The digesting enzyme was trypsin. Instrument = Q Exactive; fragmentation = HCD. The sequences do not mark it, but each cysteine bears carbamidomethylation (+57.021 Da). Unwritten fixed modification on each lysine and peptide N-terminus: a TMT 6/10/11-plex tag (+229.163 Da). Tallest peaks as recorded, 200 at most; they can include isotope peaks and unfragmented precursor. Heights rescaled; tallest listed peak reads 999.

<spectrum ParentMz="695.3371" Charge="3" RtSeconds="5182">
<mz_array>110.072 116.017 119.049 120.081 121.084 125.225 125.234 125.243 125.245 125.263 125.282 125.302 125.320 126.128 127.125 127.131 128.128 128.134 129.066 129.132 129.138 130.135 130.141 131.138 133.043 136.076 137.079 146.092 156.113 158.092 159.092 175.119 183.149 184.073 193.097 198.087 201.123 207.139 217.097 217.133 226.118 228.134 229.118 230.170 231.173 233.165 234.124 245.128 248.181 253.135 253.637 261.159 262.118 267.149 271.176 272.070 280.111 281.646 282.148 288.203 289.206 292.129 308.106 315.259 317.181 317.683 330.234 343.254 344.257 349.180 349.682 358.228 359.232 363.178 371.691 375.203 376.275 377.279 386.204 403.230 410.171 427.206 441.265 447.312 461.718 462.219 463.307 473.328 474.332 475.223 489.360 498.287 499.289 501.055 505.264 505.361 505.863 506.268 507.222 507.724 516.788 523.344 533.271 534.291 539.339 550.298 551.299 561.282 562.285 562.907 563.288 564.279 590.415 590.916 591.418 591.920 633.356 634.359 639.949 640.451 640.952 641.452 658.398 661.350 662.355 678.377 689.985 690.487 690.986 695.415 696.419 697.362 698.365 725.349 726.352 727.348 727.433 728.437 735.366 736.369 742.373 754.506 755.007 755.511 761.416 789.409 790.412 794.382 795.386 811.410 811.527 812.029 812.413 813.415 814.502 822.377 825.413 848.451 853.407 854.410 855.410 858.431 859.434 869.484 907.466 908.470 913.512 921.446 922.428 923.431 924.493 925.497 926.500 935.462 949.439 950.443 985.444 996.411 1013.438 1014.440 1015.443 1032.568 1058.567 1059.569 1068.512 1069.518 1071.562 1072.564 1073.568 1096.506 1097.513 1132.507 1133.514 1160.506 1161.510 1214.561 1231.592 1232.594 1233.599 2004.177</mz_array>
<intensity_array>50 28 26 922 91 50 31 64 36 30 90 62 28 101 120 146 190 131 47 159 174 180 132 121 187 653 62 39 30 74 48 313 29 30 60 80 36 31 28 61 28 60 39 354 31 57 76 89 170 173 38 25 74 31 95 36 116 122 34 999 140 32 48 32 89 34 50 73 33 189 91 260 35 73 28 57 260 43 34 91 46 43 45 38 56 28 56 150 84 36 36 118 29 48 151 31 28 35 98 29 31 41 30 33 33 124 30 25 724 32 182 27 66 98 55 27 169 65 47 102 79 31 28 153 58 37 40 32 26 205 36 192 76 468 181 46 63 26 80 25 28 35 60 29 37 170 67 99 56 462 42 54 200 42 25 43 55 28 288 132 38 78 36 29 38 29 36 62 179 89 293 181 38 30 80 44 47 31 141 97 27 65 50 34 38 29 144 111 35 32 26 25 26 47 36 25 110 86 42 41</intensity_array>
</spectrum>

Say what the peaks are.
120.081	immonium F
121.084	immonium F M+1
126.128	reporter
127.125	reporter
127.131	reporter
128.128	reporter
128.134	reporter
129.132	reporter
129.138	reporter
130.135	reporter
130.141	reporter
131.138	reporter
133.043	immonium C(cam)
136.076	immonium Y
137.079	immonium Y M+1
158.092	y1-NH3
175.119	y1
201.123	DL-CO internal
228.134	LN internal
229.118	DL internal
230.170	whole tag
231.173	whole tag M+1
233.165	FL-CO internal
234.124	NF-CO internal
261.159	FL internal
262.118	NF internal
271.176	y2-NH3
280.111	CF-CO internal
288.203	y2
289.206	y2 M+1
292.129	YQ internal
308.106	CF internal
330.234	a1
358.228	b1
359.232	b1 M+1
375.203	FLN internal
386.204	y3-NH3
403.230	y3
410.171	FFD internal
441.265	b2-CH4SO
498.287	b3-CH4SO
499.289	b3-CH4SO M+1
505.264	b2
506.268	b2 M+1
533.271	y4-NH3
534.291	a3
550.298	y4
551.299	y4 M+1
562.285	b3
563.288	b3 M+1
661.350	b4-CH4SO
662.355	b4-CH4SO M+1
697.362	y5
698.365	y5 M+1
725.349	b4
726.352	b4 M+1
789.409	b5-CH4SO
790.412	b5-CH4SO M+1
794.382	y6-NH3
795.386	y6-NH3 M+1
811.410	y6
812.413	y6 M+1
813.415	y6 M+2
825.413	a5
853.407	b5
854.410	b5 M+1
855.410	b5 M+2
907.466	y7-NH3
908.470	y7-NH3 M+1
924.493	y7
925.497	y7 M+1
926.500	y7 M+2
949.439	b6-CH4SO
950.443	b6-CH4SO M+1
985.444	a6
996.411	b6-NH3
1013.438	b6
1014.440	b6 M+1
1015.443	b6 M+2
1071.562	y8
1072.564	y8 M+1
1073.568	y8 M+2
1096.506	b7-CH4SO
1097.513	b7-CH4SO M+1
1132.507	a7
1133.514	a7 M+1
1160.506	b7
1161.510	b7 M+1
1214.561	y9-NH3
1231.592	y9
1232.594	y9 M+1
1233.599	y9 M+2

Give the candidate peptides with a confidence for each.
QM[+15.9949]GYQCFLNFFDLR
Certainty: 99%
Alternatives: nothing close

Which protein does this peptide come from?
Eukaryotic translation initiation factor 3 subunit I (EIF3I, A0A8C4Z0L6), residues 115 to 128.

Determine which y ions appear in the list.
y1, y2, y3, y4, y5, y6, y7, y8 and y9.